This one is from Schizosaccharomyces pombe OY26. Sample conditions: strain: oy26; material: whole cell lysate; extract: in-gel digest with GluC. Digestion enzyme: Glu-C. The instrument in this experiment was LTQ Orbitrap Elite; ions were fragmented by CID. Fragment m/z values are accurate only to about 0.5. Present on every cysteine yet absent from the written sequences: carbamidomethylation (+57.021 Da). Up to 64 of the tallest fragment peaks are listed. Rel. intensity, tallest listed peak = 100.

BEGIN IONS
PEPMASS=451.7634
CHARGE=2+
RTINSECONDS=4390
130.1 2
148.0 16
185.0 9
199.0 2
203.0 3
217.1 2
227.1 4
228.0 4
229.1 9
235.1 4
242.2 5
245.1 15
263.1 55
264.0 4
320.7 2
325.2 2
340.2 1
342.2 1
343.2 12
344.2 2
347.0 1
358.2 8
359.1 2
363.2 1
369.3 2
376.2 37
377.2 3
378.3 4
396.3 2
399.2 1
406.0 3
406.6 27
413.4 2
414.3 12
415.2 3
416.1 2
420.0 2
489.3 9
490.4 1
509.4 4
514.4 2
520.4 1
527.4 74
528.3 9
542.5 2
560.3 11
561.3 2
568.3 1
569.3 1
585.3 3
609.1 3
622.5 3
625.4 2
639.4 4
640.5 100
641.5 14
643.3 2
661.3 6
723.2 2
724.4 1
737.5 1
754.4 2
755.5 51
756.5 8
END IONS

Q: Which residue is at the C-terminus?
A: That is glutamate (E).

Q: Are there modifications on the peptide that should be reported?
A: Modifications to report: none.

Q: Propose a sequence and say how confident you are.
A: KLTALLDE (99%)

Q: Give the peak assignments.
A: 148.0 -> y1, 263.1 -> y2, 376.2 -> y3, 489.3 -> y4, 560.3 -> y5, 661.3 -> y6, 242.2 -> b2, 343.2 -> b3, 414.3 -> b4, 527.4 -> b5, 640.5 -> b6, 755.5 -> b7, 130.1 -> y1-H2O, 245.1 -> y2-H2O, 358.2 -> y3-H2O, 509.4 -> b5-H2O, 622.5 -> b6-H2O, 359.1 -> y3-H2O M+1, 377.2 -> y3 M+1, 415.2 -> b4 M+1, 490.4 -> y4 M+1, 528.3 -> b5 M+1, 561.3 -> y5 M+1, 641.5 -> b6 M+1